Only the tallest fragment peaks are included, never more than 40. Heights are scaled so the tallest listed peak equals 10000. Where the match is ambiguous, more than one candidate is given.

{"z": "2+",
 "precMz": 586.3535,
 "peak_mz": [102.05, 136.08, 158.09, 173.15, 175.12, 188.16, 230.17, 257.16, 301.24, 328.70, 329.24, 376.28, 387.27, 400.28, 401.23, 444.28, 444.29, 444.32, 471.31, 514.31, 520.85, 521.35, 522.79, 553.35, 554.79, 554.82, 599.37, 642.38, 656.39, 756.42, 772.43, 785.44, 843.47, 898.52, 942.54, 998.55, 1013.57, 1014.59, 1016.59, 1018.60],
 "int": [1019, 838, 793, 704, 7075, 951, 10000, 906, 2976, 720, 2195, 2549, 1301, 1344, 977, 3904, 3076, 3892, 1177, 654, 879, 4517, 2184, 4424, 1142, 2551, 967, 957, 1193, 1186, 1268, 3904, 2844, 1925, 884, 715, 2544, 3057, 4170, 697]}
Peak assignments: 102.05: immonium E, 158.09: y1-NH3, 175.12: y1, 230.17: whole tag, 257.16: y2-NH3, 301.24: a1, 329.24: b1, 387.27: y3, 400.28: b2, 471.31: b3, 599.37: b4, 656.39: b5, 772.43: y7, 785.44: b6, 843.47: y8, 898.52: b7
ID: [TMT6plex]-VAAQGELVR - high, 99%
Calculated mass: 1170.6924 Da
Precursor mass error: +0.1 ppm
Cleavages seen: 8 of 8
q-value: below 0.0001
Observed mass: 1170.692 Da

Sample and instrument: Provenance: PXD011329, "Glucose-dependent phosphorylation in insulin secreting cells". Species: Rattus norvegicus. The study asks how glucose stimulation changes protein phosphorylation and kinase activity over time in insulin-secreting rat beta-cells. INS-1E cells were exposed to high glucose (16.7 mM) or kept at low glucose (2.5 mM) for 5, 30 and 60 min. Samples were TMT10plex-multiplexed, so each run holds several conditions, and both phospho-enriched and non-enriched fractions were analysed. The sample: strain: INS-1E; material: cell lysate; medium: Krebs-Ringer bicarbonate HEPES buffer; multiplexed conditions: high glucose 16.7 mM and low glucose 2.5 mM at 5, 30 and 60 min. Enzyme used for proteolysis: trypsin. Instrument for these spectra: LTQ Orbitrap Elite.